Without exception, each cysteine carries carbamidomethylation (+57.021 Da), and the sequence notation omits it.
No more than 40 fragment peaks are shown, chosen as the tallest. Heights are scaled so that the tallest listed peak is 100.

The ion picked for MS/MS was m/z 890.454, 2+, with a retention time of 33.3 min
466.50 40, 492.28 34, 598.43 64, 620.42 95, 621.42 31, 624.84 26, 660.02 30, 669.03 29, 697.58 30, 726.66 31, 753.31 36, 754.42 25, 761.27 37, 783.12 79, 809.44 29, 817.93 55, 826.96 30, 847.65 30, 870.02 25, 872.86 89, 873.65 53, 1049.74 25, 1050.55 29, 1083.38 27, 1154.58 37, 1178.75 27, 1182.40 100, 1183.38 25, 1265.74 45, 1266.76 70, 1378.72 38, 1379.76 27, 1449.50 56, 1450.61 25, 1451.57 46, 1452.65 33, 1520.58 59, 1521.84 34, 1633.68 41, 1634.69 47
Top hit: none found
Observed mass: 1778.893 Da

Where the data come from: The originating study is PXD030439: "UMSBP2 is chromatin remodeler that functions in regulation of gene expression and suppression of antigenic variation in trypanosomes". The biological material was derived from Trypanosoma brucei. Experimental condition: material: cell lysate; treatment: affinity pull-down with TbUMSBP2 bait; extract: high-salt eluate, SDS-PAGE gel band, tryptic digest. Proteins were digested with trypsin. Peptides were fragmented with CID and the spectra were recorded on LTQ Orbitrap. Fragment tolerance: 0.5 m/z.